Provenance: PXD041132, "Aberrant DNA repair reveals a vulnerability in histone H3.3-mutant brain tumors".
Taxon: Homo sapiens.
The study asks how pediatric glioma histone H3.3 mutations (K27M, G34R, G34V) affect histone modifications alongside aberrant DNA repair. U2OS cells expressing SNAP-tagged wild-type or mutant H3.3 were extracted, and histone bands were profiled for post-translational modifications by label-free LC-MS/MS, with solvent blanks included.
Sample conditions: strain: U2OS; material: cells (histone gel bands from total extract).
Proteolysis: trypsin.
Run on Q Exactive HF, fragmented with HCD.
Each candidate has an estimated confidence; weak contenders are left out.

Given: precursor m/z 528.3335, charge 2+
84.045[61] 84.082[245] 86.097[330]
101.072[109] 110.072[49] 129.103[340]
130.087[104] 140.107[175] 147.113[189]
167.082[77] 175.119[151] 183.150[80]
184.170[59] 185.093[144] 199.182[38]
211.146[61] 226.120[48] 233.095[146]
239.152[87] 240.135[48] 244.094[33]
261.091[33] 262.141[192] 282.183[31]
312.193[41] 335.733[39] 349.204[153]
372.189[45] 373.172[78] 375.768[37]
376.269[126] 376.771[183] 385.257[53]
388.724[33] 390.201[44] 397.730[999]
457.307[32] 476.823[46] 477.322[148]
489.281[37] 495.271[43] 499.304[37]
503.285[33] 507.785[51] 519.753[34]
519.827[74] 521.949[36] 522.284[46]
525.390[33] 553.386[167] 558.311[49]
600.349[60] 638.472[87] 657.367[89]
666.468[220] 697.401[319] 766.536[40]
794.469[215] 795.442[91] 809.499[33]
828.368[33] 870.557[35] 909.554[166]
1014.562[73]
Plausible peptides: {"K(+56.03)RLVIQDK": 0.85}
PTMs: propionylation on K1
Formula: C47H86N14O13
Cleavages seen: 4 of 7
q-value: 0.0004
Residues whose order the peaks leave open: K1-V4
Matched peaks:
84.045[61] [imm. Q-NH3] 84.082[245] [imm. K-NH3] 86.097[330] [imm. L/I]
101.072[109] [imm. Q] 110.072[49] [unassigned] 129.103[340] [y1-H2O]
130.087[104] [y1-NH3] 140.107[175] [unassigned] 147.113[189] [y1]
167.082[77] [unassigned] 175.119[151] [unassigned] 183.150[80] [unassigned]
184.170[59] [unassigned] 185.093[144] [unassigned] 199.182[38] [unassigned]
211.146[61] [unassigned] 226.120[48] [unassigned] 233.095[146] [unassigned]
239.152[87] [unassigned] 240.135[48] [unassigned] 244.094[33] [unassigned]
261.091[33] [unassigned] 262.141[192] [y2] 282.183[31] [unassigned]
312.193[41] [unassigned] 335.733[39] [unassigned] 349.204[153] [unassigned]
372.189[45] [y3-H2O] 373.172[78] [y3-NH3] 375.768[37] [unassigned]
376.269[126] [unassigned] 376.771[183] [unassigned] 385.257[53] [unassigned]
388.724[33] [unassigned] 390.201[44] [y3] 397.730[999] [unassigned]
457.307[32] [unassigned] 476.823[46] [unassigned] 477.322[148] [unassigned]
489.281[37] [unassigned] 495.271[43] [unassigned] 499.304[37] [unassigned]
503.285[33] [y4] 507.785[51] [unassigned] 519.753[34] [unassigned]
519.827[74] [unassigned] 521.949[36] [unassigned] 522.284[46] [unassigned]
525.390[33] [a4] 553.386[167] [b4] 558.311[49] [unassigned]
600.349[60] [unassigned] 638.472[87] [a5] 657.367[89] [unassigned]
666.468[220] [b5] 697.401[319] [unassigned] 766.536[40] [unassigned]
794.469[215] [unassigned] 795.442[91] [unassigned] 809.499[33] [unassigned]
828.368[33] [unassigned] 870.557[35] [unassigned] 909.554[166] [b7]
1014.562[73] [unassigned]